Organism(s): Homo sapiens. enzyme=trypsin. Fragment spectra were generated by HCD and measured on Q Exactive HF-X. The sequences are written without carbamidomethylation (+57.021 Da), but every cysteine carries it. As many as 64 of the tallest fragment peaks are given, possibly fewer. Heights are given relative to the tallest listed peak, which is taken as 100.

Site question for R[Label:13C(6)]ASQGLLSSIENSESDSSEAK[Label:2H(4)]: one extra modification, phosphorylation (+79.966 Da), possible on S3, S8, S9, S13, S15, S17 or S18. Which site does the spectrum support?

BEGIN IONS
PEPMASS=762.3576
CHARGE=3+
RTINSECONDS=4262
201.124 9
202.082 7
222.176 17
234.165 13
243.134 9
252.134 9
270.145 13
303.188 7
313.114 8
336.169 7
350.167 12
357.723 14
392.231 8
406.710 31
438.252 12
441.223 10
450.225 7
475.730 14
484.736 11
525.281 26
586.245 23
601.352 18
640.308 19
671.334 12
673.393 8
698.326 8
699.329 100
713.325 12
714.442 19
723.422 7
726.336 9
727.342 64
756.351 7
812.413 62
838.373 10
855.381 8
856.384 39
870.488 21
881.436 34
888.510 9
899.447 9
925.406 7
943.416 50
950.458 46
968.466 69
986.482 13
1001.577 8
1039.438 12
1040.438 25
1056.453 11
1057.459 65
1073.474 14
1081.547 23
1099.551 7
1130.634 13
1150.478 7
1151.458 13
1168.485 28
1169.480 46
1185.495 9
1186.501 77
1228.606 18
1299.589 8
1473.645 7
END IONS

The evidence from b7(2+) at 406.710, b6 at 699.329 and b7 at 812.413 fits S3 and not S8. The evidence from b7(2+) at 406.710, b6 at 699.329 and b7 at 812.413 fits S3 and not S9. The fragment evidence, b6 at 699.329, y10 at 1057.459 and y11 at 1186.501, agrees with S3 but not with S13. So it is S3: R[Label:13C(6)]AS[Phospho]QGLLSSIENSESDSSEAK[Label:2H(4)].

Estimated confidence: 0.99
Assignments:
201.124 → internal LS
202.082 → internal NS
222.176 → y2
234.165 → b2
243.134 → internal IE
303.188 → b3-98
350.167 → b6(2+)
357.723 → b7-98(2+)
406.710 → b7(2+)
438.252 → y4
441.223 → b8-18(2+)
450.225 → b8(2+)
484.736 → b9-18(2+)
525.281 → y5
586.245 → b5
601.352 → b6-98
640.308 → y6
671.334 → a6
699.329 → b6
714.442 → b7-98
727.342 → y7
756.351 → prec-18(3+)
812.413 → b7
838.373 → y8-18
856.384 → y8
881.436 → b8-18
899.447 → b8
925.406 → y9-18
943.416 → y9
968.466 → b9-18
986.482 → b9
1001.577 → b10-98
1039.438 → y10-18
1040.438 → y10-17
1057.459 → y10
1081.547 → b10-18
1099.551 → b10
1130.634 → b11-98
1168.485 → y11-18
1169.480 → y11-17
1186.501 → y11
1228.606 → b11
1299.589 → y12
1473.645 → y14